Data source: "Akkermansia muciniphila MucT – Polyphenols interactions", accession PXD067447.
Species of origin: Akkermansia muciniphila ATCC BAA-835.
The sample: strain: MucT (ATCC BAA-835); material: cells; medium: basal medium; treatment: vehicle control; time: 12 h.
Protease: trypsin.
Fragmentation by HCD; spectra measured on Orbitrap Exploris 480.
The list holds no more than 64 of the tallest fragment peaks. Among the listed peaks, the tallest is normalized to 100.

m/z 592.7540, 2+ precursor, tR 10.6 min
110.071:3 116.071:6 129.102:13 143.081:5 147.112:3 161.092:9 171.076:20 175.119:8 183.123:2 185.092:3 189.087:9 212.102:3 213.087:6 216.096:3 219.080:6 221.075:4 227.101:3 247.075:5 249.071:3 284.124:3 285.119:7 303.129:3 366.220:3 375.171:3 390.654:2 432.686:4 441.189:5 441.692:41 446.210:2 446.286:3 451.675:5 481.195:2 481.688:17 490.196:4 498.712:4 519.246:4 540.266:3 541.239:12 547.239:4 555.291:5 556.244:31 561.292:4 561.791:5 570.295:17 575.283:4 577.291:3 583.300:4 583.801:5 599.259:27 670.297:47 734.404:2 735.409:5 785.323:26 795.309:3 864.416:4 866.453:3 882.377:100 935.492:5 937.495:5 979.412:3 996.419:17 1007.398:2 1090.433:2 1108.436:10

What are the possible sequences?
STNPDAGTCYR (confident, 99%)

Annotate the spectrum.
161.092 is a2, 171.076 is b2-H2O, 175.119 is y1, 185.092 is internal PD-CO, 189.087 is b2, 212.102 is internal NP, 213.087 is internal PD, 216.096 is internal TN, 284.124 is internal PDA, 285.119 is b3-H2O, 303.129 is b3, 432.686 is y8-H2O++, 441.189 is y3, 441.692 is y8++, 490.196 is y9-NH3++, 498.712 is y9++, 599.259 is y5, 670.297 is y6, 785.323 is y7, 882.377 is y8, 996.419 is y9

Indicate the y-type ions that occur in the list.
y1, y3, y5, y6, y7, y8 and y9.

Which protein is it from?
Thiamine-phosphate synthase (thiE, B2UP54), residues 41 to 51.

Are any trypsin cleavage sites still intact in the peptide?
No site was missed.

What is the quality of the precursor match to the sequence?
Error +0.6 ppm vs. calculated m/z 592.7537.